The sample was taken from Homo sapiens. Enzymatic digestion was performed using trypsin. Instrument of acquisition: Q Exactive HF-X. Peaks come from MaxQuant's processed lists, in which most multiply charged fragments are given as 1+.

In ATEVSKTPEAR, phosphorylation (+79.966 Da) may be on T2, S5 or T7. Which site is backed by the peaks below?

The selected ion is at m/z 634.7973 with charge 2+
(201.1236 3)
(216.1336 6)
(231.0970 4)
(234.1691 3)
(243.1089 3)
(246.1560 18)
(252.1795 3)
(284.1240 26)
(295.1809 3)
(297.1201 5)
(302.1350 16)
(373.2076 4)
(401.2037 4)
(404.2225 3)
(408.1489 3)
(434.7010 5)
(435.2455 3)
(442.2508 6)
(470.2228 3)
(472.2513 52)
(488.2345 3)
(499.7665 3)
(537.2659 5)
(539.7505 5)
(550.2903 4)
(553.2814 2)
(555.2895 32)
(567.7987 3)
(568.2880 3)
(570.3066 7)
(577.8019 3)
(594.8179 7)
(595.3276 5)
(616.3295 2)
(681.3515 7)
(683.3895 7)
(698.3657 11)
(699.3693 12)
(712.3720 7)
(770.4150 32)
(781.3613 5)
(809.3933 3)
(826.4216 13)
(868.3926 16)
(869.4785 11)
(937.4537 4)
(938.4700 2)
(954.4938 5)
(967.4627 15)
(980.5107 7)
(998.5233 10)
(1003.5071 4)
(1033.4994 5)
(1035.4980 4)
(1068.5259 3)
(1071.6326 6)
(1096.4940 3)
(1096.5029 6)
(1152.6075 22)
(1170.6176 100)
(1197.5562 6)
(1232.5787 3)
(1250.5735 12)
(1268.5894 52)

The site turns out to be T7: ATEVSKT[Phospho]PEAR. b5 at 488.2345, b6 at 616.3295 and y6 at 781.3613 can be matched with the modification on T7, but not with it on S5. Localization to T7 is in line with b3 at 302.1350, y7 at 868.3926 and y8 at 967.4627; localization to T2 is not.

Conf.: very strong
Marked peaks:
| m/z | ion |
|---|---|
| 216.1336 | int SK |
| 231.0970 | int TE |
| 246.1560 | y2 |
| 284.1240 | b3-H2O |
| 302.1350 | b3 |
| 373.2076 | a4 |
| 401.2037 | b4 |
| 434.7010 | y7++ |
| 435.2455 | y8-H3PO4++ |
| 470.2228 | b5-H2O |
| 472.2513 | y4 |
| 488.2345 | b5 |
| 499.7665 | y9-H3PO4++ |
| 539.7505 | y9-H2O++ |
| 550.2903 | y10-H3PO4++ |
| 555.2895 | y5-H3PO4 |
| 616.3295 | b6 |
| 683.3895 | y6-H3PO4 |
| 699.3693 | b7-H3PO4 |
| 770.4150 | y7-H3PO4 |
| 781.3613 | y6 |
| 868.3926 | y7 |
| 869.4785 | y8-H3PO4 |
| 967.4627 | y8 |
| 998.5233 | y9-H3PO4 |
| 1096.5029 | y9 |
| 1197.5562 | y10 |
| 1268.5894 | prec |